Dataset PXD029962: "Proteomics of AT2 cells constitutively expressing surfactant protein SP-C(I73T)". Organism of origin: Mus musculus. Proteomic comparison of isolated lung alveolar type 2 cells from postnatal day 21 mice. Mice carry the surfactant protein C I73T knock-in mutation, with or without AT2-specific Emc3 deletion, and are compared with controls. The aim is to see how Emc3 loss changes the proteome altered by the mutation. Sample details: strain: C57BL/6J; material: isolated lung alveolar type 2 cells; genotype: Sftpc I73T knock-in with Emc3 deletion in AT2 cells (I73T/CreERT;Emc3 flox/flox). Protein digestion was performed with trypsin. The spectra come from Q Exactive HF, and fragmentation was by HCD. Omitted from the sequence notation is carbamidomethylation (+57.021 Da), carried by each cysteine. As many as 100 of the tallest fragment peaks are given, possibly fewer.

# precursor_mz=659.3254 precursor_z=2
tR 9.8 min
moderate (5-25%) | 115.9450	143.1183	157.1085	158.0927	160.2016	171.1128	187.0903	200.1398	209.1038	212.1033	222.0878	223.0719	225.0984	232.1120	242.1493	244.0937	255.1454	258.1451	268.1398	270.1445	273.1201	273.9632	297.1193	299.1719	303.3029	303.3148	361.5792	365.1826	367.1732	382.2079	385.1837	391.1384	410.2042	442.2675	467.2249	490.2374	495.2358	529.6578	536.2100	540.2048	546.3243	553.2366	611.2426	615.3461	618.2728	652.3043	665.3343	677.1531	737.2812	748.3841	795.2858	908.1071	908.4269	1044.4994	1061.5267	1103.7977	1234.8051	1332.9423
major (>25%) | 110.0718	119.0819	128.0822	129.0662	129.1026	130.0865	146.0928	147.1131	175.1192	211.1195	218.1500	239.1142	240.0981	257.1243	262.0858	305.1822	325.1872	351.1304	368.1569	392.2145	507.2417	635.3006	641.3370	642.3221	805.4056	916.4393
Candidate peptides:
  QQQQGLQDSSAK | firm
Modified residues: none
Elemental formula: C52H88N18O22
Error: +3.2 ppm
Intensity explained: 50%
Cleavages seen: 10 of 11
Order not shown by the fragments: none
Fragment assignments: 240.0981 [b2-NH3] | 805.4056 [y8] | 392.2145 [y4] | 129.1026 [y1-H2O] | 239.1142 [b2-H2O] | 147.1131 [y1] | 916.4393 [y9-NH3] | 507.2417 [y5] | 257.1243 [b2] | 635.3006 [y6] | 218.1500 [y2] | 368.1569 [b3-NH3] | 305.1822 [y3] | 130.0865 [y1-NH3] | 1044.4994 [y10-NH3] | 553.2366 [b5-NH3] | 367.1732 [b3-H2O] | 618.2728 [y6-NH3] | 200.1398 [y2-H2O] | 748.3841 [y7] | 908.4269 [b8-H2O] | 244.0937 [internal QD] | 665.3343 [b6-H2O] | 385.1837 [b3] | 143.1183 [internal GL-CO] | 1061.5267 [y10] | 299.1719 [internal QGL] | 171.1128 [internal GL] | 242.1493 [internal LQ] | 495.2358 [b4-H2O]